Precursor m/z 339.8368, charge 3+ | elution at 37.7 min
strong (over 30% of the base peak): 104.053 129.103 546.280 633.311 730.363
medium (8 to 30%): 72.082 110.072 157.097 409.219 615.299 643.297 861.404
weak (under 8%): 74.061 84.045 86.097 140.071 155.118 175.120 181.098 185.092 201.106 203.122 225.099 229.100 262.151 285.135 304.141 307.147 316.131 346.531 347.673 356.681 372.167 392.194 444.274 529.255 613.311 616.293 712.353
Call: GVMPSHFSR (99%)
Modified residues: none
Elemental formula: C44H68N14O12S
Calculated monoisotopic mass: 1016.4862 Da
Share of listed intensity explained: 93%
Cleavages seen: 7 of 8
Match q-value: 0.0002
Protein: Small ribosomal subunit protein eS19 (RPS19, P39019)
Residues: 86-94
Precursor neutral mass: 1016.489 Da
Residues the ladder does not order: G1-V2
Marked peaks: 72.082 imm. V, 104.053 imm. M, 110.072 imm. H, 129.103 a2+, 157.097 b2+, 175.120 y1+, 185.092 int. PS, 201.106 int. MP-CO, 225.099 int. SH, 229.100 int. MP, 262.151 y2+, 285.135 int. HF, 316.131 int. MPS, 356.681 y6-H2O++, 372.167 int. SHF, 392.194 y3-NH3+, 409.219 y3+, 529.255 y4-NH3+, 546.280 y4+, 615.299 y5-H2O+, 633.311 y5+, 712.353 y6-H2O+, 730.363 y6+, 861.404 y7+

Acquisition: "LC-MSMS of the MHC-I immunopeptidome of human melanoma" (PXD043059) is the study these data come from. Sampled organism(s): Homo sapiens. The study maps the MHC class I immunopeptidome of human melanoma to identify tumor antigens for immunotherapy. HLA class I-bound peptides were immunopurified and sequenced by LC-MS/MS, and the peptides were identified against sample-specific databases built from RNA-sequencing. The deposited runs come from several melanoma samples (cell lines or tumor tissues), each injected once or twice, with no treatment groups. Sample details: extract: MHC class I immunoprecipitated peptides. The peptides were measured without protease digestion. The mass spectrometer was orbitrap.